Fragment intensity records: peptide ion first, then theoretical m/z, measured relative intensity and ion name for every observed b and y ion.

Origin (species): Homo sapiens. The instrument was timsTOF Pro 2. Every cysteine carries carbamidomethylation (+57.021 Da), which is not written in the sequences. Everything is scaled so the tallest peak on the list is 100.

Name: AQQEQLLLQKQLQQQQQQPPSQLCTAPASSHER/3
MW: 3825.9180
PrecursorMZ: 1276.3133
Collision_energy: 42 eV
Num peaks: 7
528.253 68 y4
783.374 57 y7
819.389 100 y15++
1011.477 55 y18++
1139.535 35 y20++
1324.136 51 y23++
1388.183 36 y24++

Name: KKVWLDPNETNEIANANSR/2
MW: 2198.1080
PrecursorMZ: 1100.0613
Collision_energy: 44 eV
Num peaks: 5
356.266 24 b3
655.429 100 b5
770.456 100 b6
1429.667 74 y13
1544.694 24 y14

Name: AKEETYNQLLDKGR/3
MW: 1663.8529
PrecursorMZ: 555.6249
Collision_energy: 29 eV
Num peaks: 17
360.235 13 y3
418.693 100 b7++
458.225 13 b4
475.262 71 y4
553.801 43 y9++
559.272 15 b5
588.346 56 y5
595.806 27 b10++
604.325 33 y10++
668.846 92 y11++
701.430 40 y6
733.368 90 y12++
829.489 15 y7
836.378 80 b7
943.532 28 y8
1106.595 51 y9
1207.643 23 y10